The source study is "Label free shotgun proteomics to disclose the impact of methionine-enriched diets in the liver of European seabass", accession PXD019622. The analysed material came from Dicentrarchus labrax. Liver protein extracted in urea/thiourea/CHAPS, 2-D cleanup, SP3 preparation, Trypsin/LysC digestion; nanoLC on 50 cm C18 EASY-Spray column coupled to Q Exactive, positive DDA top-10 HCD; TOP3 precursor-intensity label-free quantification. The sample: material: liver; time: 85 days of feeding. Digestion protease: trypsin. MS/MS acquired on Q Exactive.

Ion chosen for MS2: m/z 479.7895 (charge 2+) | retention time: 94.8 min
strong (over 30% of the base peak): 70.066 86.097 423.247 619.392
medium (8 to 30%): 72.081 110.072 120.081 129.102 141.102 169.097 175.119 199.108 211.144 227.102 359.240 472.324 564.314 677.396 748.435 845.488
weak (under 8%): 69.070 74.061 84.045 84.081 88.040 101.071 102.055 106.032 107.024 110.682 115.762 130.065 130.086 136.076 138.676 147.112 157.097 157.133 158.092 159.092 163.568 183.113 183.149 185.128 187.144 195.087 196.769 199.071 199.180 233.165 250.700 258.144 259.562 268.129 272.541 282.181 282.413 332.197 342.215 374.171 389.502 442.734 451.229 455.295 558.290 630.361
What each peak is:
mz,ion
70.07,imm(P)
86.10,imm(L/I)
423.25,y7++
120.08,imm(F)
748.44,y6+
175.12,y1+
169.10,internal-PA
845.49,y7+
677.40,y5+
141.10,internal-PA-CO
211.14,b2+
564.31,y4+
183.15,a2+
282.18,b3+
451.23,y3+
84.05,imm(E-H2O)
102.06,imm(E)
157.13,internal-AL-CO
158.09,y1-NH3+
185.13,internal-AL
Potential peptides: {"IPALLFER": "95%"}
PTMs: none
Formula: C46H75N11O11
Calculated monoisotopic mass: 957.5648 Da
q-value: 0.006
Order taken from the database: F6-E7